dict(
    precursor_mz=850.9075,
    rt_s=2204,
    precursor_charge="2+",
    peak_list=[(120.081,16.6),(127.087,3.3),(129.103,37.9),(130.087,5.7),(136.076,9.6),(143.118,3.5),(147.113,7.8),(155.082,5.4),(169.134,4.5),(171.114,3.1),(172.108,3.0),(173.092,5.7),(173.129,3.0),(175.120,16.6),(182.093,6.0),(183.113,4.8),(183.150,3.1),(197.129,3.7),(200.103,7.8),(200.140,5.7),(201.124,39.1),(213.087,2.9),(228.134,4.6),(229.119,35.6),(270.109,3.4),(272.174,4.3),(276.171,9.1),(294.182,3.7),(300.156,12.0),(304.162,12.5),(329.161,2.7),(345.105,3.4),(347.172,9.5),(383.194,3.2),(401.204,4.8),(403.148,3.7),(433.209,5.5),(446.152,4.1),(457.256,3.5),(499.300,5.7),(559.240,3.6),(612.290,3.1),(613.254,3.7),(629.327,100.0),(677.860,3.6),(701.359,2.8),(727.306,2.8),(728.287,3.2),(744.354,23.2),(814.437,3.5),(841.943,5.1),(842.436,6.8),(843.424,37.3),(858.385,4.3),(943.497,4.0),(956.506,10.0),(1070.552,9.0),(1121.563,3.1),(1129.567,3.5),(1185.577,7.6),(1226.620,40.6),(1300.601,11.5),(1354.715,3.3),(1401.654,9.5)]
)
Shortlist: {"DLATDDNIVDPVEER": 0.99}
Modified residues: none | Chemical formula: C70H113N19O30 | Monoisotopic mass: 1699.7901 Da | Mass error: +6.1 ppm | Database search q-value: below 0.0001 | Precursor neutral mass: 1699.800 Da
Annotated peaks:
* 629.327 = y5
* 201.124 = a2
* 843.424 = y7
* 229.119 = b2
* 744.354 = y6
* 175.120 = y1
* 304.162 = y2
* 300.156 = b3
* 1300.601 = y11
* 956.506 = y8
* 1401.654 = y12
* 1070.552 = y9
* 1185.577 = y10
* 200.140 = int(NI-CO)
* 173.092 = int(AT)
* 433.209 = y3
* 155.082 = int(AT-H2O)
* 401.204 = b4
* 228.134 = int(NI)
* 169.134 = int(PV-CO)
* 858.385 = b8
* 446.152 = int(TDDN)
* 403.148 = int(ATDD)
* 197.129 = int(PV)
* 613.254 = b6-H2O
* 345.105 = int(DDN)
* 383.194 = b4-H2O
* 213.087 = int(DP)

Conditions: The digestion used trypsin. These spectra were measured on Q Exactive HF.